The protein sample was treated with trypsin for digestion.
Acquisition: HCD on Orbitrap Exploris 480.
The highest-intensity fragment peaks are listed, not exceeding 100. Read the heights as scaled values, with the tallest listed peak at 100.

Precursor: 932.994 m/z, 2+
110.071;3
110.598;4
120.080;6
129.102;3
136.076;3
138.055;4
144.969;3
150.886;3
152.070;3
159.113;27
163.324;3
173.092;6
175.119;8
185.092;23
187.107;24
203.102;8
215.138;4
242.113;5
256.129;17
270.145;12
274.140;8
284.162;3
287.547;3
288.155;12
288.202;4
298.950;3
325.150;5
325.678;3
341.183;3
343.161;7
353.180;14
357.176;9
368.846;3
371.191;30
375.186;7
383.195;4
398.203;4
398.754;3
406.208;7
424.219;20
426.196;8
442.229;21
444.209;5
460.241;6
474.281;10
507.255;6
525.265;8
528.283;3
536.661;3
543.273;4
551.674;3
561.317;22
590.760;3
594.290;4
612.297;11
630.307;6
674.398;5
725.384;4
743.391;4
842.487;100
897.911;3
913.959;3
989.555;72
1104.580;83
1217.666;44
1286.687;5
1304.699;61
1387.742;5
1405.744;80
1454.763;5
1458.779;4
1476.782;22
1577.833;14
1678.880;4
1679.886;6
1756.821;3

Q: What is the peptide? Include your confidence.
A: SVTTATSLDFPALSWLR
P(correct): 99%

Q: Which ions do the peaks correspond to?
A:
- 120.080: F immonium
- 159.113: a2
- 173.092: internal TA
- 175.119: y1
- 185.092: internal TT-18
- 187.107: b2
- 203.102: internal TT
- 256.129: internal TTA-18
- 270.145: b3-18
- 274.140: internal TTA
- 288.155: b3
- 288.202: y2
- 371.191: b4-18
- 375.186: internal TTAT
- 442.229: b5-18
- 460.241: b5
- 474.281: y3
- 543.273: b6-18
- 561.317: y4
- 630.307: b7-18
- 674.398: y5
- 743.391: b8-18
- 842.487: y7
- 989.555: y8
- 1104.580: y9
- 1217.666: y10
- 1304.699: y11
- 1387.742: y12-18
- 1405.744: y12
- 1458.779: y13-18
- 1476.782: y13
- 1577.833: y14
- 1678.880: y15
- 1679.886: y15 M+1